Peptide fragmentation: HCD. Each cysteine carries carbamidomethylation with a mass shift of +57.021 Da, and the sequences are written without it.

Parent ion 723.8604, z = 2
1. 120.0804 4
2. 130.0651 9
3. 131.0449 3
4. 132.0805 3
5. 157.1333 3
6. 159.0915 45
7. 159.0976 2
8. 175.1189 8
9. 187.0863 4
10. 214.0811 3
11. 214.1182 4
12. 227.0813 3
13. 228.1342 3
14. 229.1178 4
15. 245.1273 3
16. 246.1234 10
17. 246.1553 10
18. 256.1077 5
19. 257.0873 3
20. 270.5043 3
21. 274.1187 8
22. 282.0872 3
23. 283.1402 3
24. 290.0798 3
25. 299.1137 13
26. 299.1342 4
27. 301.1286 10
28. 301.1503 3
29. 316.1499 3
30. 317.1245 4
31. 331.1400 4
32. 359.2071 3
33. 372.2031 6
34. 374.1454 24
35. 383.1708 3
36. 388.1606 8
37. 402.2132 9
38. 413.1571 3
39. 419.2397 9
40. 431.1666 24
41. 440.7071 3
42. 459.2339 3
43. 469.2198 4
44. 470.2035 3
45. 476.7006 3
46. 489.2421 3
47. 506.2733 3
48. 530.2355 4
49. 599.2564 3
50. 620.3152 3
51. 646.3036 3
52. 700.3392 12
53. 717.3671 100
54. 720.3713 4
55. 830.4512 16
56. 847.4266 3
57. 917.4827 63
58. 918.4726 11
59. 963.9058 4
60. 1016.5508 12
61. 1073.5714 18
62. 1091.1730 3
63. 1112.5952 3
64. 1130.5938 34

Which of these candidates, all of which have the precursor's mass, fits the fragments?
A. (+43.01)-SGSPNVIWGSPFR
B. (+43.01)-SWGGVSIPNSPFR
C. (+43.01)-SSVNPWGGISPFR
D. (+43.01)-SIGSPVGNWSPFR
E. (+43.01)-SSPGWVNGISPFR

Answer: B

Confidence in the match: 99%
Fragment assignments: immonium F (120.0804), b1 (131.0449), immonium W (159.0915), y1 (175.1189), internal GGV (214.1182), internal PF (245.1273), b2-H2O (299.1137), internal PNS (299.1342), internal WGG (301.1286), internal GGVS (301.1503), b2 (317.1245), b3 (374.1454), y3-NH3 (402.2132), b4-H2O (413.1571), y3 (419.2397), b4 (431.1666), y4-NH3 (489.2421), y4 (506.2733), b5 (530.2355), b6-H2O (599.2564), y5 (620.3152), y6-NH3 (700.3392), y6 (717.3671), y7 (830.4512), y8 (917.4827), y9 (1016.5508), y10 (1073.5714), y11 (1130.5938)